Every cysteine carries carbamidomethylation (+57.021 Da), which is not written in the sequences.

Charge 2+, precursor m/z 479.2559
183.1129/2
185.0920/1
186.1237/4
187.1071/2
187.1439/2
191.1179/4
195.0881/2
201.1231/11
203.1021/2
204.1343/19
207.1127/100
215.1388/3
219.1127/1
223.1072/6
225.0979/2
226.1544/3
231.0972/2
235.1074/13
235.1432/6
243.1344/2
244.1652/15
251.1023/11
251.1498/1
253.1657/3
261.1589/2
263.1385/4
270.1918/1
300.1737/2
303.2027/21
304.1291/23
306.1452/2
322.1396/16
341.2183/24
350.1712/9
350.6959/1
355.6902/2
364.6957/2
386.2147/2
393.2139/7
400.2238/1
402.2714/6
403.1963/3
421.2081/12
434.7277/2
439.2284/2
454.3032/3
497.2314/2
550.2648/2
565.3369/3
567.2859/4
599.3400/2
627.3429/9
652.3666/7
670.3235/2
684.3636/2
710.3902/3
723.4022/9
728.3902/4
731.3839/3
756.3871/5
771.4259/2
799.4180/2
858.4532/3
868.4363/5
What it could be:
1. SFASYVVGK (0.99)
Molecular formula: C45H68N10O13 | Calculated monoisotopic mass: 956.4967 Da | Backbone bonds with an ion: 6 of 8 | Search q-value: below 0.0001 | Source protein: Uncharacterized protein (LMXM_09_1510, E9AN04) | Organism: Leishmania mexicana | Neutral mass: 956.497 Da
Assigned peaks: y2-H2O at 186.1237, y2-NH3 at 187.1071, FA-CO internal at 191.1179, y2 at 204.1343, a2 at 207.1127, FA internal at 219.1127, SY-CO internal at 223.1072, b2 at 235.1074, YV-CO internal at 235.1432, SY internal at 251.1023, YV internal at 263.1385, y3 at 303.2027, ASY-H2O internal at 304.1291, b3 at 306.1452, ASY internal at 322.1396, SYV internal at 350.1712, y4 at 402.2714, ASYV internal at 421.2081, y5 at 565.3369, y6 at 652.3666, y7 at 723.4022

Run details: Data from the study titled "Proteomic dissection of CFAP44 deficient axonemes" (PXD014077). The material is from Leishmania mexicana MHOM/GT/2001/U1103. Experimental condition: strain: MHOM/GT/2001/U1103 Cas9 T7; material: flagellar skeletons (axonemes) of promastigotes; genotype: parental (Cas9 T7); extract: detergent- and salt-insoluble flagellar skeleton fraction. The proteins were cleaved with trypsin. Spectra from Q Exactive, fragmentation method HCD.